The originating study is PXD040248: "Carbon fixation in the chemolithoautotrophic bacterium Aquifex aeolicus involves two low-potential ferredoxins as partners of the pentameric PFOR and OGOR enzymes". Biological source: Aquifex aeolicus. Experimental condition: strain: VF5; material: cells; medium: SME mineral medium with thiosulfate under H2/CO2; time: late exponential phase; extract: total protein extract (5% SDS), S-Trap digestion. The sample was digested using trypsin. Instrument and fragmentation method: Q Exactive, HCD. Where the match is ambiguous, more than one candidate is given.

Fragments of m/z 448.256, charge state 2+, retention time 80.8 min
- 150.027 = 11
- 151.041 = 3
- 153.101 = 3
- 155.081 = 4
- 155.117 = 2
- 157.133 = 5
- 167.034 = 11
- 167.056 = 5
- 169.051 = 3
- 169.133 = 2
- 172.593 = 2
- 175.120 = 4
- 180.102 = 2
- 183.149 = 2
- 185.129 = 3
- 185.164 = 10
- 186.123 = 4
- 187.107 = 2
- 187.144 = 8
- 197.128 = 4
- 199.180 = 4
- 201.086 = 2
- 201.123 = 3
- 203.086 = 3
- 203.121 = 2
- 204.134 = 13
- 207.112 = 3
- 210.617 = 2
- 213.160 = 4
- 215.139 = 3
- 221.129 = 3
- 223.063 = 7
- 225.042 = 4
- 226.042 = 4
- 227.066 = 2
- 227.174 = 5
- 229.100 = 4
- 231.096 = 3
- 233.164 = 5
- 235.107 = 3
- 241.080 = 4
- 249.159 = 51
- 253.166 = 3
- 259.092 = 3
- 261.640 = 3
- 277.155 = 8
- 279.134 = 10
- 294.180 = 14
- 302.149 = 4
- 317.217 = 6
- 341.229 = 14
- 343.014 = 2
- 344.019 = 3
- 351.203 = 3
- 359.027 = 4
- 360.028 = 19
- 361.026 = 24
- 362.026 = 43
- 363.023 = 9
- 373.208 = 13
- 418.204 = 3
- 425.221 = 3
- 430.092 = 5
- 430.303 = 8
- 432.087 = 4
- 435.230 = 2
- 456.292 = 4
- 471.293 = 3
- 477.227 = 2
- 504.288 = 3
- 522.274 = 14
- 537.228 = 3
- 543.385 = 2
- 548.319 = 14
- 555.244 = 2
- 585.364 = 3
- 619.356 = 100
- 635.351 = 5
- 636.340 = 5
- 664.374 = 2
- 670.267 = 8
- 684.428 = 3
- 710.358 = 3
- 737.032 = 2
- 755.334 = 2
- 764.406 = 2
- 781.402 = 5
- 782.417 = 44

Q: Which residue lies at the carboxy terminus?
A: Residue: tyrosine (Y).

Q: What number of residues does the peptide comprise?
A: The peptide has 7 residues.

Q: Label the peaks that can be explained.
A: 279.134 = y2; 435.230 = y3; 548.319 = y4; 619.356 = y5; 782.417 = y6; 277.155 = b2; 418.204 = y3-NH3; 249.159 = a2; 341.229 = ALR internal

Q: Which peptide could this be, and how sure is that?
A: {"LYALRPY": 0.98}

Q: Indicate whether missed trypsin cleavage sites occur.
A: There are none.

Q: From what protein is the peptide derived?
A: Histidine--tRNA ligase (hisS, O66522), residues 95 to 101.